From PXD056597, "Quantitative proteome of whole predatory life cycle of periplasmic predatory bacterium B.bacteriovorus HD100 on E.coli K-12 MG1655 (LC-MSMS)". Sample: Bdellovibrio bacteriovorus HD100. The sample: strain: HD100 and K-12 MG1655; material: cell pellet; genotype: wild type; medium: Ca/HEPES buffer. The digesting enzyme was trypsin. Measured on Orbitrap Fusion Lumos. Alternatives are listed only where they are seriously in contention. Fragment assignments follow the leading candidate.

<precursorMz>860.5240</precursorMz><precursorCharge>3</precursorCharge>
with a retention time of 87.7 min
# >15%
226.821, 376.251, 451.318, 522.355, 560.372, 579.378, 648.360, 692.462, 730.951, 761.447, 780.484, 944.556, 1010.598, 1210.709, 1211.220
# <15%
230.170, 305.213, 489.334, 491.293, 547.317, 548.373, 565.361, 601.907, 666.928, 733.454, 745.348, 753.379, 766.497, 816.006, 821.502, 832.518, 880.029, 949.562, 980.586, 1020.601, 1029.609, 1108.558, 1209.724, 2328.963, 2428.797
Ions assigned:
* 305.213 = cleaved tag
* 376.251 = b1
* 451.318 = y1
* 489.334 = b2
* 522.355 = y2
* 560.372 = b3
* 579.378 = y3
* 601.907 = b6^2
* 692.462 = y4
* 730.951 = b8^2
* 780.484 = b9^2
* 816.006 = b10^2
* 821.502 = y5
* 880.029 = b11^2
* 944.556 = b12^2
* 949.562 = y6
* 1010.598 = y13^2
* 1020.601 = y7
* 1029.609 = b14^2
Proposed sequence: [+304.2071]-ALAPK[+304.2071]LEEVAQELGAK[+304.2071]
Reliability: firm
Molecular formula: C98[13C]21H202N22[15N]6O33
Mass error: -0.5 ppm
Intensity explained: 46%
Bonds covered: 12 of 15
Protein match: Thioredoxin (B9G79_06925, A0A1Z3N778)
Position in protein: 38-53
Neutral mass: 2578.550 Da
Residues the ladder does not order: P4-L6